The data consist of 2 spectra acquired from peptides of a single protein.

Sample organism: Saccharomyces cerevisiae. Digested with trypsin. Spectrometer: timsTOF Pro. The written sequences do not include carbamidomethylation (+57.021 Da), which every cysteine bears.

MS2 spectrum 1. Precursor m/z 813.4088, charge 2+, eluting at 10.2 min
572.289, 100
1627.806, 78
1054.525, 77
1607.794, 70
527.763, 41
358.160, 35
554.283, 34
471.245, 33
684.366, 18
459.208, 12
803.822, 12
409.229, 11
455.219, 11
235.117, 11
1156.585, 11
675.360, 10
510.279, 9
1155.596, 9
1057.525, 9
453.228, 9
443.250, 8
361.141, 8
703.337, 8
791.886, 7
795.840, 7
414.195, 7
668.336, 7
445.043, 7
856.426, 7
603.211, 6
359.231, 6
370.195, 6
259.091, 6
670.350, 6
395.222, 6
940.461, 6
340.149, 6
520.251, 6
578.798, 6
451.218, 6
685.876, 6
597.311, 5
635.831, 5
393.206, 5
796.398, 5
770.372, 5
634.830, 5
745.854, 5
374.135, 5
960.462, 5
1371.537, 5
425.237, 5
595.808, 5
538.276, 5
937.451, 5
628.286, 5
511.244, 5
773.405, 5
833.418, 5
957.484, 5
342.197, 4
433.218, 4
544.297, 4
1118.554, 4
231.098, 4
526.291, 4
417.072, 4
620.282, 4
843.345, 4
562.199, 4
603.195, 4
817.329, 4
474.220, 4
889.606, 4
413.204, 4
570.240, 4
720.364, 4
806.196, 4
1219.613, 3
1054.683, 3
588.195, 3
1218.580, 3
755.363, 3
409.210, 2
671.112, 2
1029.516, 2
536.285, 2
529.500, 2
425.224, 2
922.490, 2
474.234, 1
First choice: EEVLTPTTSASTPHR (99%)
Marked peaks: [(231.098, "a2"), (235.117, "int(PH)"), (259.091, "b2"), (340.149, "b3-H2O"), (358.160, "b3"), (409.229, "y3"), (443.250, "a4"), (453.228, "b4-H2O"), (471.245, "b4"), (510.279, "y4"), (527.763, "y10++"), (544.297, "a5"), (554.283, "b5-H2O"), (572.289, "b5"), (597.311, "y5"), (634.830, "y12++"), (668.336, "y6"), (675.360, "y13-H2O++"), (684.366, "y13++"), (856.426, "y8"), (940.461, "b9-H2O"), (957.484, "y9"), (1029.516, "b10"), (1054.525, "y10")]

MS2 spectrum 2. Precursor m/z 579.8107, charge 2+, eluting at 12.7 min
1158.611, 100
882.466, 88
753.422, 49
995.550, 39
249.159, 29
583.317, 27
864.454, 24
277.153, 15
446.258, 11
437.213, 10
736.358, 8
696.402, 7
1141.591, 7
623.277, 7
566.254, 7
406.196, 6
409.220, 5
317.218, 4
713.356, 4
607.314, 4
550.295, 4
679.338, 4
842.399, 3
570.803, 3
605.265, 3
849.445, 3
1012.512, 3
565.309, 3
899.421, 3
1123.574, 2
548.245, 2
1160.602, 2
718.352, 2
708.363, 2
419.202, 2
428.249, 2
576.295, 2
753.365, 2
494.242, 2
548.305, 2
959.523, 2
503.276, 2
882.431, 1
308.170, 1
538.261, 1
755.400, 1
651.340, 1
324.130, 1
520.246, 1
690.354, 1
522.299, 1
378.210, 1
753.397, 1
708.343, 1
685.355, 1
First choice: YLEGLHEGLK (99%)
Marked peaks: [(249.159, "a2"), (277.153, "b2"), (308.170, "int(GLH)"), (317.218, "y3"), (324.130, "int(HEG)"), (406.196, "b3"), (428.249, "y4-H2O"), (437.213, "int(EGLH)"), (446.258, "y4"), (548.305, "a5"), (565.309, "y5-H2O"), (570.803, "precursor-H2O++"), (576.295, "b5"), (583.317, "y5"), (696.402, "y6"), (713.356, "b6"), (753.422, "y7"), (842.399, "b7"), (864.454, "y8-H2O"), (882.466, "y8"), (899.421, "b8"), (995.550, "y9"), (1012.512, "b9"), (1158.611, "precursor")]

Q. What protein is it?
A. Low affinity vacuolar monovalent cation/H(+) antiporter (VNX1, P42839).

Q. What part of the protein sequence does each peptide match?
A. EEVLTPTTSASTPHR (22-36), YLEGLHEGLK (53-62).

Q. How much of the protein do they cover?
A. 25/908 residues (3%).